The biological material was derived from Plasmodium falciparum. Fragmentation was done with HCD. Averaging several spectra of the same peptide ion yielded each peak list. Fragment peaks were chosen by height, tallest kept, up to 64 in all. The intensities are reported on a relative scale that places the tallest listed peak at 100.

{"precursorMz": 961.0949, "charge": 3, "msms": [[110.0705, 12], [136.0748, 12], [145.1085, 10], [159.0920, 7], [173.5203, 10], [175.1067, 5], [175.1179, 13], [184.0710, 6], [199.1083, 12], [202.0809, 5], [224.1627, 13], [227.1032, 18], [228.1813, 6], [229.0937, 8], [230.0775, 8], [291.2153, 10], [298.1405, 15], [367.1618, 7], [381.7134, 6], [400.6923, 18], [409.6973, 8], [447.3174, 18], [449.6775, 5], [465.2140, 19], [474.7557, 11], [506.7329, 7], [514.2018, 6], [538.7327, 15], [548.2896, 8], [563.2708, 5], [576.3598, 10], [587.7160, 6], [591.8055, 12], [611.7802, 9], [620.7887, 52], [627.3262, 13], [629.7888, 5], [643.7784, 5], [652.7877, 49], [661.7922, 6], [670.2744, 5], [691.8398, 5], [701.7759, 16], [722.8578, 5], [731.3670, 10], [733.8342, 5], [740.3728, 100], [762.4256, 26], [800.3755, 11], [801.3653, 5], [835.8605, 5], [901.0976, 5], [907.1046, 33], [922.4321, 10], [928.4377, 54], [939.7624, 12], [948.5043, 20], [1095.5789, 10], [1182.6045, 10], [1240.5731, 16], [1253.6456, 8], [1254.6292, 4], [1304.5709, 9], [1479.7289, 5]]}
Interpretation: (itraq4)-S(ph)NSRNDEM(ox)LDPEASFWGEEK(itraq4)R [low]; (itraq4)-SNS(ph)RNDEM(ox)LDPEASFWGEEK(itraq4)R [low]
Same sequence; the site is what is uncertain.
Peaks accounted for (top candidate): 145.11: intact tag | 159.09: immonium W | 175.12: y1 | 184.07: internal NS-H2O | 199.11: internal PE-CO | 202.08: internal NS | 224.16: y2²⁺ | 227.10: internal PE | 230.08: internal ND | 298.14: internal PEA | 381.71: y5²⁺ | 400.69: b6-H3PO4²⁺ | 447.32: y2 | 449.68: b6²⁺ | 465.21: b7-H3PO4²⁺ | 474.76: y6²⁺ | 514.20: b7²⁺ | 538.73: b8-H3PO4²⁺ | 548.29: y7²⁺ | 576.36: y3 | 587.72: b8²⁺ | 591.81: y8²⁺ | 627.33: y9²⁺ | 652.79: b10-H3PO4²⁺ | 691.84: y10²⁺ | 701.78: b10²⁺ | 731.37: y11-H2O²⁺ | 740.37: y11²⁺ | 762.43: y5 | 800.38: b6-H3PO4 | 801.37: b13-H3PO4²⁺ | 928.44: precursor-H3PO4³⁺ | 939.76: precursor-CH4SO³⁺ | 948.50: y6 | 1095.58: y7 | 1182.60: y8 | 1253.65: y9 | 1254.63: y9 M+1 | 1304.57: b10-H3PO4 | 1479.73: y11